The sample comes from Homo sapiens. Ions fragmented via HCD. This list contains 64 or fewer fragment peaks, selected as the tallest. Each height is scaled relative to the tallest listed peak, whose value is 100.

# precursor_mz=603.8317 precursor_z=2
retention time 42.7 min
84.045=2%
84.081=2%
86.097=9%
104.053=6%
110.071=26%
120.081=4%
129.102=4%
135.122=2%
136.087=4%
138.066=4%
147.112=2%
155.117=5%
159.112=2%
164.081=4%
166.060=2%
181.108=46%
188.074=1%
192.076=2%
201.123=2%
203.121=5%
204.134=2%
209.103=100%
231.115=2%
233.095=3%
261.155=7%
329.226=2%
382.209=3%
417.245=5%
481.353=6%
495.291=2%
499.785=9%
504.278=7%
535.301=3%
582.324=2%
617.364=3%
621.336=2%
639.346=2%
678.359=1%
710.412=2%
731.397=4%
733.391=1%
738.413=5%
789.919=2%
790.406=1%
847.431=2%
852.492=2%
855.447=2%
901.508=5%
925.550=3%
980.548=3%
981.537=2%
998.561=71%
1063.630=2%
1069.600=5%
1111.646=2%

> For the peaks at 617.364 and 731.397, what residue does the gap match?
The interval measures 114.033 and matches asparagine (N), residue mass 114.043.

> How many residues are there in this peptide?
It has 13 residues.

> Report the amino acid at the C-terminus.
That is lysine (K).

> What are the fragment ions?
84.081: immonium K-NH3, 86.097: immonium L/I, 110.071: immonium H, 129.102: y1-H2O, 147.112: y1, 181.108: a2, 201.123: int(LS), 204.134: y2, 209.103: b2, 261.155: y3, 382.209: int(PGLN), 417.245: y5, 495.291: int(PGLNL), 499.785: y11++, 504.278: y6, 535.301: y12++, 582.324: int(PGLNLS), 617.364: y7, 731.397: y8, 847.431: b9, 901.508: y10, 980.548: y11-H2O, 981.537: y11-NH3, 998.561: y11, 1069.600: y12

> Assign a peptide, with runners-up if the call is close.
HAPGLNLSGVGGK [0.99]

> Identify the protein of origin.
Neuroblast differentiation-associated protein AHNAK (AHNAK, Q09666), residues 5325 to 5337.